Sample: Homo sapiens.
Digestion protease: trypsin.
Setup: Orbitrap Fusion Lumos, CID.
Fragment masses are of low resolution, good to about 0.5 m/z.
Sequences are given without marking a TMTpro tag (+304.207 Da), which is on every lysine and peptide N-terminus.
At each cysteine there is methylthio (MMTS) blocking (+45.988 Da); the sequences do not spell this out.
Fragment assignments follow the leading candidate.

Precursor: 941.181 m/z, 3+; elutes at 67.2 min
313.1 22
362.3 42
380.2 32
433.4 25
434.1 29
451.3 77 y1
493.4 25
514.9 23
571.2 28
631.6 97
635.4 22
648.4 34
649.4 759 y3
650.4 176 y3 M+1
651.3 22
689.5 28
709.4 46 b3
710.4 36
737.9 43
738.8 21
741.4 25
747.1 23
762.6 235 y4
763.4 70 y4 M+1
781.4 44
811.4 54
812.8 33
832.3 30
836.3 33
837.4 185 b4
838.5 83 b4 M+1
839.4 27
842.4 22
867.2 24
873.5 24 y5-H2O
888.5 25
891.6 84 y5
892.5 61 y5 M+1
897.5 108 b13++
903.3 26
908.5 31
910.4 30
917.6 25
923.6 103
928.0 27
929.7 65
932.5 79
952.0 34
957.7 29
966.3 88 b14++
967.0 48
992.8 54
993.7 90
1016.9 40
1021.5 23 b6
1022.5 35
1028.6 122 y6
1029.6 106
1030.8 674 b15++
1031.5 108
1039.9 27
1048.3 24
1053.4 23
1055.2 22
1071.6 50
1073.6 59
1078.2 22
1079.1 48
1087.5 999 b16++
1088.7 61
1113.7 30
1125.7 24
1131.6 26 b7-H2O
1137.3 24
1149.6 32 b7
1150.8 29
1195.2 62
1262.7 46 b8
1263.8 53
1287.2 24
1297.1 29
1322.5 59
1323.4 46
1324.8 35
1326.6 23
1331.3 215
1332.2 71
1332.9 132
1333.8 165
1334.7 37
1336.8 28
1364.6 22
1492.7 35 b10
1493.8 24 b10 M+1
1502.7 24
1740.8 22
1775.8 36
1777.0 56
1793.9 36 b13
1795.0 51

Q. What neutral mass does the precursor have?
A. 2820.521 Da = 3 × (m/z − 1.00728).

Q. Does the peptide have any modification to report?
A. No, none.

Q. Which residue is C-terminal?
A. Residue: lysine (K).

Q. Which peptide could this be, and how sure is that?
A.
1. EFQQPSQITESTIHEIPTK: near certain